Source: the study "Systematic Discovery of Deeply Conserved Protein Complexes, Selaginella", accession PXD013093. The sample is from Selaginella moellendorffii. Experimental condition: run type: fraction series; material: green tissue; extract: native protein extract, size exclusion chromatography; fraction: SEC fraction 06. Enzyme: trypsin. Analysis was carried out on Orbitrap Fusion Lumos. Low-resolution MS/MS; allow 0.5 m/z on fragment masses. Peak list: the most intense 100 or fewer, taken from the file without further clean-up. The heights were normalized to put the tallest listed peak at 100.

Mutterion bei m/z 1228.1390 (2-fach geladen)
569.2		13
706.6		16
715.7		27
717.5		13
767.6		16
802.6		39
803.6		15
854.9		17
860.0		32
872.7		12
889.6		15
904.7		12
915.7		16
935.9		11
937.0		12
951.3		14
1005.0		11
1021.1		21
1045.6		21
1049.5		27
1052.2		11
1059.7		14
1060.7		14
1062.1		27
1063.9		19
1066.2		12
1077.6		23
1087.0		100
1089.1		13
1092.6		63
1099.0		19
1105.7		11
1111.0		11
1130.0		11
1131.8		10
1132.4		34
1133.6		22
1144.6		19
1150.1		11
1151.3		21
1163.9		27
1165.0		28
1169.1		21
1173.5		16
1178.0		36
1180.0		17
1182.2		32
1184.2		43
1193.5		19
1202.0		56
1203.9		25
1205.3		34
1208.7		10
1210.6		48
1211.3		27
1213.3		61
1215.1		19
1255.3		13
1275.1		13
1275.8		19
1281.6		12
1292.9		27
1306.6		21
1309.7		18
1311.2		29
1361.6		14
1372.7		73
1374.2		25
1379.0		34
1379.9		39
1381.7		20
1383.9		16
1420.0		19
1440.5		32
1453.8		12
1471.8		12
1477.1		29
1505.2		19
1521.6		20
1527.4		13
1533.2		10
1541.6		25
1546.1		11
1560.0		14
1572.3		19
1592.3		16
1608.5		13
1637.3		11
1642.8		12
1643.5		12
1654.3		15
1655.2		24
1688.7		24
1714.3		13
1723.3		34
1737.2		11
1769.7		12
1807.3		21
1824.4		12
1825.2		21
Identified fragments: y7 = 715.7, y8 = 802.6, y9 = 915.7, y11 = 1163.9, y13 = 1379.0, b10 = 1077.6, b11 = 1165.0, b12 = 1292.9, b10-H2O = 1059.7, b12-NH3 = 1275.8, b17-NH3 = 1825.2, y8 isotope = 803.6
Proposed sequence: SLFTASIDEISQTFLSTPVATAR
Confidence: 0.90
Monoisotopic mass: 2454.2642 Da
Precursor mass error: -0.3 ppm
Share of listed intensity explained: 13%
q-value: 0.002
Order not fixed by the main ion series: S1-I10, T13-F14, T17-R23